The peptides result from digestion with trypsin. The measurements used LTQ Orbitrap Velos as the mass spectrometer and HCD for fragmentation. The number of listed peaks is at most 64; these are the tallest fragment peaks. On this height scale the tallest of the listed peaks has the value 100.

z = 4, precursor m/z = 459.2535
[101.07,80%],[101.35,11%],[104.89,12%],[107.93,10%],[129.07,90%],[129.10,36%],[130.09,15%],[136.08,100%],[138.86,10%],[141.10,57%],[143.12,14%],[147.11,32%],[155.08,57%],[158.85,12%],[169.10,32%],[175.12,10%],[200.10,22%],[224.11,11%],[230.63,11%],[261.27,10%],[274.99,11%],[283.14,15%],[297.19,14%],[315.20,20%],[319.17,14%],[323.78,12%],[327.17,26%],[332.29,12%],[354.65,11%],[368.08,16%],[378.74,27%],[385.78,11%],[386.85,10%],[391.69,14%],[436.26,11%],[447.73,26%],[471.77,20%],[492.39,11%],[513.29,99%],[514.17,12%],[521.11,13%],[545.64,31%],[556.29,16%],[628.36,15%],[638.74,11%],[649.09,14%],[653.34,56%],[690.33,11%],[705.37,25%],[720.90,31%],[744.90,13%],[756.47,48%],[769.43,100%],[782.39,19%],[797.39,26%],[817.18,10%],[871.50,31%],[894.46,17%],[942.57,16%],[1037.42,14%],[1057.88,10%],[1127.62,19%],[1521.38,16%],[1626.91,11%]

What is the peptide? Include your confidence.
GAAPPGQKGQAN[+0.9840]ATRIPAK
Probability: 0.99

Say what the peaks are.
a2 = 101.07, b2 = 129.07, y1-H2O = 129.10, y1-NH3 = 130.09, internal-AP-CO = 141.10, y1 = 147.11, internal-PG = 155.08, internal-AP = 169.10, b3 = 200.10, y3 = 315.20, y7^2 = 378.74, y8^2 = 436.26, y9^2 = 471.77, y15^3 = 513.29, y16^3 = 545.64, y12^2 = 628.36, y14^2 = 720.90, y7 = 756.47, y15^2 = 769.43, y8 = 871.50, y11 = 1127.62

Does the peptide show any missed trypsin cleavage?
The number of missed sites is 2: after K8 and R15.